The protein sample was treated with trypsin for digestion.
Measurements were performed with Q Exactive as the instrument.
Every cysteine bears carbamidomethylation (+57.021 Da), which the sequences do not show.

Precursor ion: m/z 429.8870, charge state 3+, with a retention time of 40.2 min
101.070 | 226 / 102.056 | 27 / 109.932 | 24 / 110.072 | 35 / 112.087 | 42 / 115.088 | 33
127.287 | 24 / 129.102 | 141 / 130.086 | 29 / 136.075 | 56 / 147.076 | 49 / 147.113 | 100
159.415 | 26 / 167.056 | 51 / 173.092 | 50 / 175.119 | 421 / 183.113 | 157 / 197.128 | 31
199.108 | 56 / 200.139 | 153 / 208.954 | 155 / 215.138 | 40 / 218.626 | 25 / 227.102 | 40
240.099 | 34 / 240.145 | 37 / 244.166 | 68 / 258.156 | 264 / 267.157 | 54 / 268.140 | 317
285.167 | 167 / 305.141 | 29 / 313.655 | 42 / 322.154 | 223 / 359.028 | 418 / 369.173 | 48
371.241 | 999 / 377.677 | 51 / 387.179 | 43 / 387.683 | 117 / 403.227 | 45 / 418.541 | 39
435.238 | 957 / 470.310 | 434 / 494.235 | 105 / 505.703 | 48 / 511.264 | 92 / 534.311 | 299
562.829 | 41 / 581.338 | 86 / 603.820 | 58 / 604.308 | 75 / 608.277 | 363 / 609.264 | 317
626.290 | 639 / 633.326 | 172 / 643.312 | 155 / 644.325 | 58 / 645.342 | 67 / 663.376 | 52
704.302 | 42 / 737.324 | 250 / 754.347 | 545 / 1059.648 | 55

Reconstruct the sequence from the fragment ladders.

The 3+ precursor ion, m/z 429.8870, has neutral mass 1286.639 Da.

The y-ion series, read from the C-terminus, with a start of 19.018 (water plus a proton):
y1 175.119: +156.101 = R
y2 322.154: +147.035 = M(+15.99)
y3 435.238: +113.084 = L/I
y4 534.311: +99.073 = V
Between the last y ion and the whole peptide (MH+): 753.34 = residues not identified by this step

In the b series, reading runs from the N-terminus and begins at a proton (1.007):
b2 285.167: +284.160 = a gap that could be Q + R
b4 511.264: +226.097 = a gap that could be E + P
b5 626.290: +115.026 = D
b6 754.347: +128.057 = Q

Sequence with mass gaps: <284.160><226.097>DQVLM[Oxidation]R. Each L may be isoleucine.

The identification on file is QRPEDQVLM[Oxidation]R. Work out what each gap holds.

QR weighs 284.160, for the gap of 284.160.
PE weighs 226.095, for the gap of 226.097.
Whole peptide: calculated 1286.640 Da, measured 1286.639.

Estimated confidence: almost certain
What each peak is: 101.07 = a1, 102.06 = imm E, 112.09 = imm R-NH3, 175.12 = y1, 199.11 = internal PE-CO, 227.10 = internal PE, 258.16 = y2-CH4SO, 267.16 = b2-H2O, 268.14 = b2-NH3, 285.17 = b2, 322.15 = y2, 371.24 = y3-CH4SO, 377.68 = b6(2+), 435.24 = y3, 470.31 = y4-CH4SO, 494.24 = b4-NH3, 511.26 = b4, 534.31 = y4, 608.28 = b5-H2O, 609.26 = b5-NH3, 626.29 = b5, 644.33 = p(2+), 645.34 = y5-NH3, 737.32 = b6-NH3, 754.35 = b6